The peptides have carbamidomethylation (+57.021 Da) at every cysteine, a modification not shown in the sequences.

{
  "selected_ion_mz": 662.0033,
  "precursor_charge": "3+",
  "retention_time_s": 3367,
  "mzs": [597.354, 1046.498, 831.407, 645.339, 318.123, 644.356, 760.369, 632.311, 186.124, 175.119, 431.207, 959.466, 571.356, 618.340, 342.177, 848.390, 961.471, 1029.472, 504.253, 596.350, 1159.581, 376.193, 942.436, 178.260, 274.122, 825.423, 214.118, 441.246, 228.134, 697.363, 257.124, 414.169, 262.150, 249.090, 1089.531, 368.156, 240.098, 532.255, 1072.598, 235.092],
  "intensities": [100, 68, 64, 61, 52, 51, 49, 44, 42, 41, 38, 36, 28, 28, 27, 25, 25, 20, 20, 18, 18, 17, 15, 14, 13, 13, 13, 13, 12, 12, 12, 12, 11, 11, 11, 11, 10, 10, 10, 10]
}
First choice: NVQVQQQLSQAQQQNSR
How sure: 0.99
Molecular formula: C79H134N30O30
Theoretical neutral mass: 1982.9882 Da
Error: -0.1 ppm
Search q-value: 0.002
Measured neutral mass: 1982.988 Da
Marked peaks:
* 175.119 = y1+
* 262.150 = y2+
* 376.193 = y3+
* 504.253 = y4+
* 632.311 = y5+
* 760.369 = y6+
* 831.407 = y7+
* 959.466 = y8+
* 1046.498 = y9+
* 1159.581 = y10+
* 214.118 = b2+
* 342.177 = b3+
* 441.246 = b4+
* 697.363 = b6+
* 825.423 = b7+
* 942.436 = y8-NH3+
* 1029.472 = y9-NH3+
* 186.124 = a2+
* 228.134 = VQ internal
* 257.124 = QQ internal

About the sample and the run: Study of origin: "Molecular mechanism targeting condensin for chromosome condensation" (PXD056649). Organism: Saccharomyces cerevisiae. Conditions of this sample: material: recombinant full-length Sgo1 with condensin holo-complex; treatment: BS3 crosslinking; extract: gel band, GluC then trypsin digest. Digestion of the proteins employed trypsin. Which instrument? Orbitrap Fusion Lumos.